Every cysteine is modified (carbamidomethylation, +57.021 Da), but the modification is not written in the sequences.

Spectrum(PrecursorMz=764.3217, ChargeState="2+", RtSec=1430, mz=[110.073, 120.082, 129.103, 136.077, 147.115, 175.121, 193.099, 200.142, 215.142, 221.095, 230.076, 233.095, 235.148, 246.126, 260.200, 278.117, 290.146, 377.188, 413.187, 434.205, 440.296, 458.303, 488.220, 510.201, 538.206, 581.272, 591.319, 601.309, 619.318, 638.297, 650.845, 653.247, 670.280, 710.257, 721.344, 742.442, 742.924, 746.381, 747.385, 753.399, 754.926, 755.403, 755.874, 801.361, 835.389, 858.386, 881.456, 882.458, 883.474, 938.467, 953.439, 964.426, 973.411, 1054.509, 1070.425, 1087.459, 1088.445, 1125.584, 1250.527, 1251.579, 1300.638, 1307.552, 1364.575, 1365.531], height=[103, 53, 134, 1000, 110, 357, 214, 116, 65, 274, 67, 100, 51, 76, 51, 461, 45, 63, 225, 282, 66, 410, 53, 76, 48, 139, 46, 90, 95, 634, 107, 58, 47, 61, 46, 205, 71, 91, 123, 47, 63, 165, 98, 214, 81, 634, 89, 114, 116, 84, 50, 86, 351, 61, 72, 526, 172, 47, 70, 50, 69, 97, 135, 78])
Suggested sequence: YGGYNDGYGFGSDR
Est. probability: 0.99
Other contenders: -
Mods: none; Matched intensity: 57%; Bond coverage: 12 of 13; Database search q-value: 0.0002; Source protein: Heterogeneous nuclear ribonucleoprotein H2 (HNRNPH2, P55795); Position in protein: 246-259; Organism: Homo sapiens; Observed mass: 1526.629 Da; Cleavage: one end was not made by the enzyme; Residues the ladder does not order: G11-S12
Assigned peaks:
  120.082 imm(F)
  136.077 imm(Y)
  175.121 y1
  193.099 a2
  221.095 b2
  278.117 b3
  290.146 y2
  434.205 y4
  538.206 b5-17
  581.272 y5
  638.297 y6
  710.257 b7-17
  801.361 y7
  858.386 y8
  973.411 y9
  1070.425 y10-17
  1087.459 y10
  1250.527 y11
  1307.552 y12
  1364.575 y13

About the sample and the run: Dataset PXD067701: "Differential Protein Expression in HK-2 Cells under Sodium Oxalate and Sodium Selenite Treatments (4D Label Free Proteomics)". The biological material was derived from Homo sapiens. The proteins had been digested by trypsin. The peptide ions were fragmented by HCD; the mass spectrometer was Q Exactive.